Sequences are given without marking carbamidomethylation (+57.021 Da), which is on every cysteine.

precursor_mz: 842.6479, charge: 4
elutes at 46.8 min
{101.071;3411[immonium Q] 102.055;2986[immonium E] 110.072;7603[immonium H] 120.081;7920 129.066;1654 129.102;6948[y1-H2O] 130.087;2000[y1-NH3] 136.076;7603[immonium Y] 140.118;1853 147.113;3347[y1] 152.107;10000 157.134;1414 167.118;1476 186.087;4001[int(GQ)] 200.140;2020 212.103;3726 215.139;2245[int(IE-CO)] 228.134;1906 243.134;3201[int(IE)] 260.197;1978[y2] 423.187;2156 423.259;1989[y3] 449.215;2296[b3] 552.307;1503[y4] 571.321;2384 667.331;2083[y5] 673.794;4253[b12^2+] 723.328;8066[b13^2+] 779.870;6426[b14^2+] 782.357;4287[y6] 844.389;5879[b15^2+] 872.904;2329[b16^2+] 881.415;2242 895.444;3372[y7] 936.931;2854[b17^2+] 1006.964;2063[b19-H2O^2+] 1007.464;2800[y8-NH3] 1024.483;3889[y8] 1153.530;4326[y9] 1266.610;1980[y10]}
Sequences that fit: {"DK(cr)HMTADAAAHEVIEGQASALEELDDEYLK": "99%"}
Molecular formula: C144H223N37O54S; Mass error: +1.9 ppm; Intensity explained: 73%; Backbone bonds with an ion: 17 of 29; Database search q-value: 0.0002; Organism: Escherichia coli; Order taken from the database: D1-H3, M4-E12, A18-A20

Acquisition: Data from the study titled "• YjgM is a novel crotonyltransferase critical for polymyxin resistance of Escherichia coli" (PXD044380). Material from Escherichia coli was analysed. Sample details: material: whole-cell protein; genotype: wild type; extract: crotonyl-lysine peptide enrichment. Enzyme used for proteolysis: trypsin. Instrument: Q Exactive (fragmentation by HCD).